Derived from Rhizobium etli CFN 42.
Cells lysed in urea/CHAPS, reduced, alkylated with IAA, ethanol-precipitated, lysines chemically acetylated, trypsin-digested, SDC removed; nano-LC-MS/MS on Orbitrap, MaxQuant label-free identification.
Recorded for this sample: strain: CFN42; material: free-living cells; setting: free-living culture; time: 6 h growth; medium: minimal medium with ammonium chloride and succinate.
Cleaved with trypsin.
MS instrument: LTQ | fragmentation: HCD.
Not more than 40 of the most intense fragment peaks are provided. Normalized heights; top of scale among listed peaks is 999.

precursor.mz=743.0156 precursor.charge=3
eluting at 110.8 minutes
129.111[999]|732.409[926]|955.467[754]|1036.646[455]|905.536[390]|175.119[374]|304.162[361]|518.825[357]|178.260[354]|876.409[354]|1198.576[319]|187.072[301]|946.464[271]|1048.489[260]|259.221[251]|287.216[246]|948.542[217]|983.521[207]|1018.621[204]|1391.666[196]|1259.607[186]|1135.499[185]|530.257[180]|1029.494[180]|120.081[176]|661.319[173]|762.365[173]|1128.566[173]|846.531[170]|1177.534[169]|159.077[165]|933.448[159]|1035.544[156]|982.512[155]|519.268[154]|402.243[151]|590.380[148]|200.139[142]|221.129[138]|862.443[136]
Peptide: DAMPGGGHLTIETANTELDER (confidence 99%)
Chemical formula: C91H147N27O36S | Theoretical neutral mass: 2226.0223 Da | Precursor error: +1.2 ppm | Intensity explained: 33% | Cleavages seen: 10 of 20 | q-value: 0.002 | Protein: histidine kinase (RHE_CH01536, Q2K9Z7) | Protein positions: 294-314 | Species: Rhizobium etli | Neutral mass: 2226.025 Da
Interpreted peaks:
175.119,y(1) +R
304.162,y(2) +E
661.319,y(5) +ELD
762.365,y(6) +T
876.409,y(7) +N
1048.489,y(9) +TA
1177.534,y(10) +E
1391.666,y(12) +TI
955.467,y(18)++
187.072,b(2) +DA
946.464,y(18)-H2O++
159.077,a(2)
519.268,int PGGGHL